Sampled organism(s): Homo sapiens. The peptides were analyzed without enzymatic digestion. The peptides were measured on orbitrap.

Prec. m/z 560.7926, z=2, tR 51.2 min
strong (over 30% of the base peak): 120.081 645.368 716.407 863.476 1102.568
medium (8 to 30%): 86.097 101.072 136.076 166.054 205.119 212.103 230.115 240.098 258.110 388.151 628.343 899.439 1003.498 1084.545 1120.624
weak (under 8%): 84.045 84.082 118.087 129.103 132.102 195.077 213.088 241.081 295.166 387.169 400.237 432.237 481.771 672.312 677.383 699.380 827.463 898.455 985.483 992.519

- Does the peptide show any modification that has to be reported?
  No.

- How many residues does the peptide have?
  10 residues.

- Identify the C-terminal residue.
  Valine (V)

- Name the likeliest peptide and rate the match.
  QEFAGRLNSV
Match confidence: 99%

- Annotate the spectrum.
  - 84.045: immonium E-H2O
- 86.097: immonium L/I
- 101.072: a1
- 118.087: y1
- 120.081: immonium F
- 205.119: y2
- 230.115: a2
- 240.098: b2-H2O
- 241.081: b2-NH3
- 258.110: b2
- 387.169: b3-H2O
- 388.151: b3-NH3
- 432.237: FAGR internal
- 628.343: y6-NH3
- 645.368: y6
- 672.312: b6-NH3
- 699.380: y7-NH3
- 716.407: y7
- 863.476: y8
- 898.455: b8-H2O
- 899.439: b8-NH3
- 985.483: b9-H2O
- 992.519: y9
- 1003.498: b9

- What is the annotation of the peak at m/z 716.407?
  The annotation at m/z 716.407 is y7, which stands for the last 7 residues (AGRLNSV), charge 1+.

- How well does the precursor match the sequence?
  The deviation from the calculated m/z of 560.7909 is +3.0 ppm.